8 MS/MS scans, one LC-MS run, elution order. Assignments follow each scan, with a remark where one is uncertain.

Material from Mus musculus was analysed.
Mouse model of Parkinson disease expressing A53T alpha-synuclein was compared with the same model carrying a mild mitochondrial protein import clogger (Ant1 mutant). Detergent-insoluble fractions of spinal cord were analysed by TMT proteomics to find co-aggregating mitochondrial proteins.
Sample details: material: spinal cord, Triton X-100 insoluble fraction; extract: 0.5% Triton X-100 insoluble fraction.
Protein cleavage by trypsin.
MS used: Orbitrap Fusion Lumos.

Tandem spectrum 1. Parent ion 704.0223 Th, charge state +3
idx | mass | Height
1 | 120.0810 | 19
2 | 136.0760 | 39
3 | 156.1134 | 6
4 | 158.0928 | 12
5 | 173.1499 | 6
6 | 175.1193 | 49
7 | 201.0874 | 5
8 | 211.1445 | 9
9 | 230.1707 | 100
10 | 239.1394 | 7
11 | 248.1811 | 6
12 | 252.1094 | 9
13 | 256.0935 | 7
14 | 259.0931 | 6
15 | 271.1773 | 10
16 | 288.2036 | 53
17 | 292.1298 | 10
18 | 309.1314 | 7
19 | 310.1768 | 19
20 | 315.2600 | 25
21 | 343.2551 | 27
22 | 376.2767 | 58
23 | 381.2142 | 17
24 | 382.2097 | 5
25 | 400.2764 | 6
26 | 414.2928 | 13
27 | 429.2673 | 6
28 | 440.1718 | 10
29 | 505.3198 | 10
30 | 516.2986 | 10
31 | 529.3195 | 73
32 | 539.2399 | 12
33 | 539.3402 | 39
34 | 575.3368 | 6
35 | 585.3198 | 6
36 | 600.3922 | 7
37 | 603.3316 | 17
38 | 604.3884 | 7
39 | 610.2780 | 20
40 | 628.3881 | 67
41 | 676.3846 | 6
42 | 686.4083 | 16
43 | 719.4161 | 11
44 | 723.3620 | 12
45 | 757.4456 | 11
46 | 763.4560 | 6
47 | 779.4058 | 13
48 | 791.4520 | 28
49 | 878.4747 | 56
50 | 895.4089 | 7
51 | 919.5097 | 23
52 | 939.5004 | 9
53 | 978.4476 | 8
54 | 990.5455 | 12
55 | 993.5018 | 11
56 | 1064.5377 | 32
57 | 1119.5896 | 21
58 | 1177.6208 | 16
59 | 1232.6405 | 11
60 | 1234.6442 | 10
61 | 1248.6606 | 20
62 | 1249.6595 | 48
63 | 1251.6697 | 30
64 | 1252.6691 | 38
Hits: {"NHGMVALGDTVEEAFYK[+229.1629]": "99%"}
Precursor mass error: +2.2 ppm; Explained intensity: 29%; Cleavages seen: 11 of 16; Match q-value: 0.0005; Organism: Mus musculus
Peak assignments:
m/z 120.08: Imm-F
m/z 136.08: Imm-Y
m/z 230.17: tag ion
m/z 252.11: b2
m/z 309.13: b3
m/z 376.28: y1
m/z 440.17: b4
m/z 539.24: b5
m/z 539.34: y2
m/z 610.28: b6
m/z 686.41: y3
m/z 723.36: b7
m/z 757.45: y4
m/z 895.41: b9
m/z 978.45: b10-H2O

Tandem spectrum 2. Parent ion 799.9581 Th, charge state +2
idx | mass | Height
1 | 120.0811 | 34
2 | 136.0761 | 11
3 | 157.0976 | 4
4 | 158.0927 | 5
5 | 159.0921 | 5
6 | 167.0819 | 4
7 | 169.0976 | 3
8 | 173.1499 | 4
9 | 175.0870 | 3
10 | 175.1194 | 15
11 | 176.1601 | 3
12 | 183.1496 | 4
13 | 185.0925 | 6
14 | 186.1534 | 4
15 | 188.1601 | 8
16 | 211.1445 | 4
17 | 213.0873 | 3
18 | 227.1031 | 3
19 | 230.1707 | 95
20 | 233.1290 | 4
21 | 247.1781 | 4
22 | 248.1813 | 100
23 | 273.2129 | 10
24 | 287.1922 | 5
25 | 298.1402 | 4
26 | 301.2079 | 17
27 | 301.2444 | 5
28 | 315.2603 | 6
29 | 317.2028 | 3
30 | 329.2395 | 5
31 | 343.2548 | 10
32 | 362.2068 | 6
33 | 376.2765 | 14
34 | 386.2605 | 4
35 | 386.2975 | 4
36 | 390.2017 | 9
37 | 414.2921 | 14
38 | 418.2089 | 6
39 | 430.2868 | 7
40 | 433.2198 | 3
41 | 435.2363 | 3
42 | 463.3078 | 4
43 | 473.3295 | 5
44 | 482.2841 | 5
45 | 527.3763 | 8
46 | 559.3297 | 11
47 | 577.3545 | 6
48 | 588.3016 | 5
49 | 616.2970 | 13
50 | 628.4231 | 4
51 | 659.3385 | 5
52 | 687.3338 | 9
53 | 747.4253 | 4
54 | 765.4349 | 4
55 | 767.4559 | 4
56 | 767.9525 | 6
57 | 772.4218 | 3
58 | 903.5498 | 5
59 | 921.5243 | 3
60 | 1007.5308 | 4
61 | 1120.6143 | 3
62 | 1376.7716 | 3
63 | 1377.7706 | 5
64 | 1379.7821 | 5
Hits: {"[+229.1629]-ALITFAGM[+15.9949]IPYR selected as M+1": "99%"}
Explained intensity: 43%; Cleavages seen: 7 of 11; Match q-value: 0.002; Organism: Mus musculus
Peak assignments:
m/z 120.08: Imm-F
m/z 136.08: Imm-Y
m/z 158.09: y1-NH3
m/z 175.12: y1
m/z 230.17: tag ion
m/z 273.21: a1
m/z 301.21: b1
m/z 362.21: int(ITF)
m/z 386.30: a2
m/z 414.29: b2
m/z 418.21: y3-NH3
m/z 435.24: y3
m/z 527.38: b3
m/z 628.42: b4
m/z 767.46: p-CH4SO^2+
m/z 767.95: p-CH4SO^2+ iso1
m/z 903.55: b7
m/z 1007.53: y9-CH4SO
m/z 1120.61: y10-CH4SO

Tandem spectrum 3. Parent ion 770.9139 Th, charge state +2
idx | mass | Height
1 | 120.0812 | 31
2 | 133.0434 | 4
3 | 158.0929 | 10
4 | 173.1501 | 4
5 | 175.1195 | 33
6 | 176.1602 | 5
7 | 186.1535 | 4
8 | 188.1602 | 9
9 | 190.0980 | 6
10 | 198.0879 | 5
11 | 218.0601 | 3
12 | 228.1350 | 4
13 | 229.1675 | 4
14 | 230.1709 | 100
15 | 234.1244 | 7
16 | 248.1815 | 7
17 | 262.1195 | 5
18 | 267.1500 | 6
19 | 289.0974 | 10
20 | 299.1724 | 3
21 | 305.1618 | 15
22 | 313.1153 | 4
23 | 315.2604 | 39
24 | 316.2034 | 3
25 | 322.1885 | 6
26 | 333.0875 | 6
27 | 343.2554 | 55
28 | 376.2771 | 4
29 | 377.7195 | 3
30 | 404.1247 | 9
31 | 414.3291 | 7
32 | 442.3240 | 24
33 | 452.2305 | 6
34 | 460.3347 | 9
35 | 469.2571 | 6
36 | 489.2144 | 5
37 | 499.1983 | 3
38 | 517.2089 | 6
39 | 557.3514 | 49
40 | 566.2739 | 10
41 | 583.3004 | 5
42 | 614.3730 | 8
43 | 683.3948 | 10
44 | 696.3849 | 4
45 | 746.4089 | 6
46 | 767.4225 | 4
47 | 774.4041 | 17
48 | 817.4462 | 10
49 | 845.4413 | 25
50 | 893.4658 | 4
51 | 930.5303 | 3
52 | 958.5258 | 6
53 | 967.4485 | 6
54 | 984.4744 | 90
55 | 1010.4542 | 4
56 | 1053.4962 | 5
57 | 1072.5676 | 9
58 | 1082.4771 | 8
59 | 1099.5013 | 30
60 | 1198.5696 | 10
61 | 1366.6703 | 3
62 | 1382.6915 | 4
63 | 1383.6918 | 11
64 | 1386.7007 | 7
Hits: {"[+229.1629]-LVN[+0.9840]GC[+57.0215]ALNFFR": "99%"}
Precursor mass error: +4.0 ppm; Explained intensity: 84%; Cleavages seen: 10 of 10; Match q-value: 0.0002; Organism: Mus musculus
Peak assignments:
m/z 120.08: Imm-F
m/z 133.04: Imm-C(cam)
m/z 158.09: y1-NH3
m/z 175.12: y1
m/z 218.06: int(GC[+57.0215])
m/z 228.14: int(LN)
m/z 230.17: tag ion
m/z 234.12: int(NF-CO)
m/z 262.12: int(NF)
m/z 289.10: int(GC[+57.0215]A)
m/z 299.17: int(ALN)
m/z 305.16: y2-NH3
m/z 315.26: a1
m/z 322.19: y2
m/z 333.09: int(N[+0.9840]GC[+57.0215])
m/z 343.26: b1
m/z 404.12: int(N[+0.9840]GC[+57.0215]A)
m/z 414.33: a2
m/z 442.32: b2
m/z 452.23: y3-NH3
m/z 469.26: y3
m/z 557.35: b3
m/z 566.27: y4-NH3
m/z 583.30: y4
m/z 614.37: b4
m/z 696.38: y5
m/z 746.41: a5
m/z 767.42: y6
m/z 774.40: b5
m/z 817.45: a6
m/z 845.44: b6
m/z 930.53: a7
m/z 958.53: b7
m/z 967.45: y8-NH3
m/z 984.47: y8
m/z 1072.57: b8
m/z 1082.48: y9-NH3
m/z 1099.50: y9
m/z 1198.57: y10

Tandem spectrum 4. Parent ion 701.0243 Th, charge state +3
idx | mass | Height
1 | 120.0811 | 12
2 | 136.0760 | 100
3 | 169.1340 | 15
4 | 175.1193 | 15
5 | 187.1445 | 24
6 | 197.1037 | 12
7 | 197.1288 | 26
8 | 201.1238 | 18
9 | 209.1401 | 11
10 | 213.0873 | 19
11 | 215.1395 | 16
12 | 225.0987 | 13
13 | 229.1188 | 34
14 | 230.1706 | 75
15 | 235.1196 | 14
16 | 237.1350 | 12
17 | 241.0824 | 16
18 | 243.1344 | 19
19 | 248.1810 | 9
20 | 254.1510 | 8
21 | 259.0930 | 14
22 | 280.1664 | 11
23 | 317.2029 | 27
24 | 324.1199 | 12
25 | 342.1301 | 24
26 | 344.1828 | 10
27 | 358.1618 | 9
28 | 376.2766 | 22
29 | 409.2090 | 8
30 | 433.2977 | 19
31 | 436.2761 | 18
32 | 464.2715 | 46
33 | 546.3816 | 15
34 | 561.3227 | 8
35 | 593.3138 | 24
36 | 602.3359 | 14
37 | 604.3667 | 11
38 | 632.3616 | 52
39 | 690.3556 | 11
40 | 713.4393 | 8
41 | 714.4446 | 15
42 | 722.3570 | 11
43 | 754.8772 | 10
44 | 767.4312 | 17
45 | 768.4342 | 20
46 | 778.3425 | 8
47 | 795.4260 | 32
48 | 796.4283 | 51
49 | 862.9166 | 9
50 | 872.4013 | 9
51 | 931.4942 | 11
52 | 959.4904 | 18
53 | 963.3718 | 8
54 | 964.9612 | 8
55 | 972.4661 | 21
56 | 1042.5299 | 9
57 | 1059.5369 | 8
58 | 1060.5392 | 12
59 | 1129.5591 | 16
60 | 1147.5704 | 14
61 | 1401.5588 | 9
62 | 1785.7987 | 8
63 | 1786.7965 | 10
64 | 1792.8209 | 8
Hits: {"[+229.1629]-FTDEYQLYEDIGK[+229.1629] with a sodium ion in place of a proton (+21.982 Da) (unlocalised)": "60%", "something unlisted": "40%"}
Peak assignments:
m/z 120.08: Imm-F
m/z 136.08: Imm-Y
m/z 230.17: tag ion
m/z 376.28: y1
m/z 433.30: y2
m/z 546.38: y3
m/z 593.31: b3
m/z 690.36: y9^2+
m/z 722.36: b4
m/z 754.88: y10^2+
m/z 862.92: y12^2+

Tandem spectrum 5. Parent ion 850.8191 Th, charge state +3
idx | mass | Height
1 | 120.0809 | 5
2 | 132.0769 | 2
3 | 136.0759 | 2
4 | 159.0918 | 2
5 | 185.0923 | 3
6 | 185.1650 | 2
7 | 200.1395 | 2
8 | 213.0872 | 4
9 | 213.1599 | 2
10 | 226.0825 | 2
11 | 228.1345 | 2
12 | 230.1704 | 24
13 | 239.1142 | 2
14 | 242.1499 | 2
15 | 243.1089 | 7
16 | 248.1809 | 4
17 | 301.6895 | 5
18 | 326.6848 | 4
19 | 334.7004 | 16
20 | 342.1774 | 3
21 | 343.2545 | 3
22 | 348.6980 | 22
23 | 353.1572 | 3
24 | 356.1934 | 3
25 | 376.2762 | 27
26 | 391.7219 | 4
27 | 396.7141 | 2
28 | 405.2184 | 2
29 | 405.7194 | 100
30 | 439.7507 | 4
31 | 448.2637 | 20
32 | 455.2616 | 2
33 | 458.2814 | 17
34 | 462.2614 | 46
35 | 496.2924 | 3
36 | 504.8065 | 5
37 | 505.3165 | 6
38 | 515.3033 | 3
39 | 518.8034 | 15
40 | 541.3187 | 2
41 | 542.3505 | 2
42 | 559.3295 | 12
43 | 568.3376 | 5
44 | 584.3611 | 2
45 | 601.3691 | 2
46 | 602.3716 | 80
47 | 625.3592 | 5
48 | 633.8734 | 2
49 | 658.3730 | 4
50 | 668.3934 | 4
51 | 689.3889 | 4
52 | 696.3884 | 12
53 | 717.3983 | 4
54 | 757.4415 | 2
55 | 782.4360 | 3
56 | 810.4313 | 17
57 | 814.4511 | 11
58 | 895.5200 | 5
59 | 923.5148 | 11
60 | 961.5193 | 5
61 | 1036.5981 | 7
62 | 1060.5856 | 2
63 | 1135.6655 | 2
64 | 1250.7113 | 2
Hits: {"[+229.1629]-IDTHNIIVNQLVFPDPEK[+229.1629]": "99%"}
Precursor mass error: +3.7 ppm; Explained intensity: 85%; Cleavages seen: 17 of 17; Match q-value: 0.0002; Organism: Mus musculus
Peak assignments:
m/z 120.08: Imm-F
m/z 185.09: int(PD-CO)
m/z 185.17: int(IV-CO)
m/z 200.14: int(NI-CO)
m/z 213.09: int(PD)
m/z 213.16: int(IV)
m/z 228.13: int(NI)
m/z 230.17: tag ion
m/z 239.11: int(TH)
m/z 242.15: int(QL)
m/z 243.11: int(NQ)
m/z 301.69: y3^2+
m/z 342.18: int(VNQ)
m/z 343.25: b1
m/z 348.70: b4^2+
m/z 353.16: int(THN)
m/z 356.19: int(NQL)
m/z 376.28: y1
m/z 396.71: b5-H2O^2+
m/z 405.72: b5^2+
m/z 455.26: int(IVNQ)
m/z 458.28: b2
m/z 462.26: b6^2+
m/z 505.32: y2
m/z 518.80: b7^2+
m/z 541.32: b3-H2O
m/z 559.33: b3
m/z 568.34: b8^2+
m/z 584.36: y3-H2O
m/z 602.37: y3
m/z 625.36: b9^2+
m/z 668.39: a4
m/z 689.39: b10^2+
m/z 696.39: b4
m/z 717.40: y4
m/z 782.44: a5
m/z 810.43: b5
m/z 814.45: y5
m/z 895.52: a6
m/z 923.51: b6
m/z 961.52: y6
m/z 1036.60: b7
m/z 1060.59: y7
m/z 1135.67: b8

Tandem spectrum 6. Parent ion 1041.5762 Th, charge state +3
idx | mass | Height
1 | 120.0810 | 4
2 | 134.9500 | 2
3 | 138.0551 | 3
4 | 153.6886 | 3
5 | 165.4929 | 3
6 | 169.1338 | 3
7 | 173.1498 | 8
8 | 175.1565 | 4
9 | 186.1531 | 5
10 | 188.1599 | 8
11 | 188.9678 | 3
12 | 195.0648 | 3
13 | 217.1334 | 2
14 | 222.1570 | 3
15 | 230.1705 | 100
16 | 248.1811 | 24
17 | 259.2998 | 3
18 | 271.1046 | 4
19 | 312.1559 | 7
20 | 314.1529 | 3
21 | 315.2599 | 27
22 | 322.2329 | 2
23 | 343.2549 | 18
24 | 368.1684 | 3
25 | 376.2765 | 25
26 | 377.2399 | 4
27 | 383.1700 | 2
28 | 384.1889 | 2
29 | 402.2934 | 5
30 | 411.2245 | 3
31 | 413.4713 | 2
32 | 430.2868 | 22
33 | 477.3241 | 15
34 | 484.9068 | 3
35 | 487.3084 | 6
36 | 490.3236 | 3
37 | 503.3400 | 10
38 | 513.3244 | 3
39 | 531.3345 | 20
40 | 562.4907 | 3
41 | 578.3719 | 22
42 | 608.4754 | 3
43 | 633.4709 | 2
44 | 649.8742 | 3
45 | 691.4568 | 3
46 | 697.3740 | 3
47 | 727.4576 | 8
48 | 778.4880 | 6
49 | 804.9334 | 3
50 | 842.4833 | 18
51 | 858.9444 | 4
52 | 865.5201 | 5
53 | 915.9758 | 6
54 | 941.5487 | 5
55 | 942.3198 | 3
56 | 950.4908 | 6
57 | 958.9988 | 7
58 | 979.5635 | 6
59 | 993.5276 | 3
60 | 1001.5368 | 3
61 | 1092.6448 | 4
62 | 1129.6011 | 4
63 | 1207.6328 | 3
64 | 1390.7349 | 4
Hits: {"[+229.1629]-ISTPVDVNNREMMLSIINSSITTK[+229.1629] selected as M+1": "99%"}
Explained intensity: 67%; Cleavages seen: 15 of 23; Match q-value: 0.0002; Organism: Mus musculus
Peak assignments:
m/z 230.17: tag ion
m/z 312.16: int(PVD)
m/z 315.26: a1
m/z 343.25: b1
m/z 376.28: y1
m/z 402.29: a2
m/z 411.22: int(PVDV)
m/z 430.29: b2
m/z 477.32: y2
m/z 503.34: a3
m/z 513.32: b3-H2O
m/z 531.33: b3
m/z 578.37: y3
m/z 691.46: y4
m/z 727.46: b5
m/z 778.49: y5
m/z 842.48: b6
m/z 865.52: y6
m/z 941.55: b7
m/z 959.00: b15^2+
m/z 979.56: y7
m/z 1092.64: y8

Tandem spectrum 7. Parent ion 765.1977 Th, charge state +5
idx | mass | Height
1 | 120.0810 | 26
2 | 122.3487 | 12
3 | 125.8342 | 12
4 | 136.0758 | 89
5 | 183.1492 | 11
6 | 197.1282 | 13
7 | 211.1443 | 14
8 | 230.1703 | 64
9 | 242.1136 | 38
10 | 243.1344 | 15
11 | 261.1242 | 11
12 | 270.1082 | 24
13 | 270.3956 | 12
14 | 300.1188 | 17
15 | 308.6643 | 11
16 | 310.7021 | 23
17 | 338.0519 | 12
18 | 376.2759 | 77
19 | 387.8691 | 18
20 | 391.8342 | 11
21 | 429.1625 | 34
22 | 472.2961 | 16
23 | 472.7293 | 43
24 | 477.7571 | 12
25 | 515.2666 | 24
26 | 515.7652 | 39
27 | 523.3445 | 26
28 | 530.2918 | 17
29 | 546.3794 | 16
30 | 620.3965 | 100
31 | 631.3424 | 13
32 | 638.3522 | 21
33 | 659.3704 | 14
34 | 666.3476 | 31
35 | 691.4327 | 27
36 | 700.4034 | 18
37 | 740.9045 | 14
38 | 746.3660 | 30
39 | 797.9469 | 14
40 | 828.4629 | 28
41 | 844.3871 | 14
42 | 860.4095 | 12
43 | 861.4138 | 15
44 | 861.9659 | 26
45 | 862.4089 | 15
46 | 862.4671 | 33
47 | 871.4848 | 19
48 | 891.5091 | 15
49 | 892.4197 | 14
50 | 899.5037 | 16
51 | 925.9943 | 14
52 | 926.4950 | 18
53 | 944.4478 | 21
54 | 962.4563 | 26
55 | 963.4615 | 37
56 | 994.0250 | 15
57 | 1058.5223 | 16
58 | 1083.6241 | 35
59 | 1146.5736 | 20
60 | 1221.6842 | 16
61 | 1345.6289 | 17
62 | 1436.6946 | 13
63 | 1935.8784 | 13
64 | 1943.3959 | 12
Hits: {"[+229.1629]-IEVEQALAHPYLEQYYDPSDEPIAEAPFK[+229.1629] selected as M+1": "99%"}
Explained intensity: 50%; Cleavages seen: 15 of 28; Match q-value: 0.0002; Organism: Mus musculus
Peak assignments:
m/z 120.08: Imm-F
m/z 136.08: Imm-Y
m/z 230.17: tag ion
m/z 300.12: int(DPS)
m/z 310.70: y3^2+
m/z 376.28: y1
m/z 429.16: int(PSDE)
m/z 472.30: b2
m/z 523.34: y2
m/z 620.40: y3
m/z 659.37: b10^2+
m/z 691.43: y4
m/z 700.40: b4
m/z 740.90: b11^2+
m/z 828.46: b5
m/z 861.97: b13^2+
m/z 862.47: b13^2+ iso1
m/z 891.51: y6
m/z 899.50: b6
m/z 925.99: b14^2+
m/z 926.50: b14^2+ iso1
m/z 1083.62: b8
m/z 1146.57: b17^2+

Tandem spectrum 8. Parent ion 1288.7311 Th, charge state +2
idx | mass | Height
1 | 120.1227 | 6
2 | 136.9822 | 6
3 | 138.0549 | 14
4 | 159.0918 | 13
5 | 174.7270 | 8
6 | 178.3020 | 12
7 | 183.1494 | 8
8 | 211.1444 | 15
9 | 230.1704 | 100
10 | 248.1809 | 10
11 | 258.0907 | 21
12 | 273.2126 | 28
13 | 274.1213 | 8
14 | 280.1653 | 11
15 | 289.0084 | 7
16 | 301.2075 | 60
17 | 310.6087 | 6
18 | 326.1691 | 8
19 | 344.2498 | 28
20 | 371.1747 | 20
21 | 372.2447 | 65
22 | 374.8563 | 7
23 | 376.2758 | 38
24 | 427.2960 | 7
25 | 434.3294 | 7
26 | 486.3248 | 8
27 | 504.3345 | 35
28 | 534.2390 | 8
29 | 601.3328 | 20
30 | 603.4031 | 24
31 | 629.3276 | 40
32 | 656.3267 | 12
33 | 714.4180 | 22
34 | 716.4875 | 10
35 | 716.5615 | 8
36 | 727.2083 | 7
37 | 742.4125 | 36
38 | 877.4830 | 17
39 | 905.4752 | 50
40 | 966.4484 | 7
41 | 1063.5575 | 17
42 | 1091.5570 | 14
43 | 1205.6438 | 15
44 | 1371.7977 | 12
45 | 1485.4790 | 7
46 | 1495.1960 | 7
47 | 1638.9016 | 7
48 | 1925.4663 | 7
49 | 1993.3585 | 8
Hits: {"[+229.1629]-AAPC[+57.0215]IYWLPLTESQIVQK[+229.1629] selected as M+1": "99%"}
Explained intensity: 80%; Cleavages seen: 11 of 17; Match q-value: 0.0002; Organism: Mus musculus
Peak assignments:
m/z 159.09: Imm-W
m/z 183.15: int(LP-CO)
m/z 211.14: int(LP)
m/z 230.17: tag ion
m/z 258.09: int(PC[+57.0215])
m/z 273.21: a1
m/z 274.12: int(C[+57.0215]I)
m/z 301.21: b1
m/z 344.25: a2
m/z 371.17: int(PC[+57.0215]I)
m/z 372.24: b2
m/z 376.28: y1
m/z 486.32: y2-H2O
m/z 504.33: y2
m/z 534.24: int(PC[+57.0215]IY)
m/z 601.33: a4
m/z 603.40: y3
m/z 629.33: b4
m/z 656.33: int(PLTESQ)
m/z 714.42: a5
m/z 716.49: y4
m/z 742.41: b5
m/z 877.48: a6
m/z 905.48: b6
m/z 1063.56: a7
m/z 1091.56: b7
m/z 1371.80: y10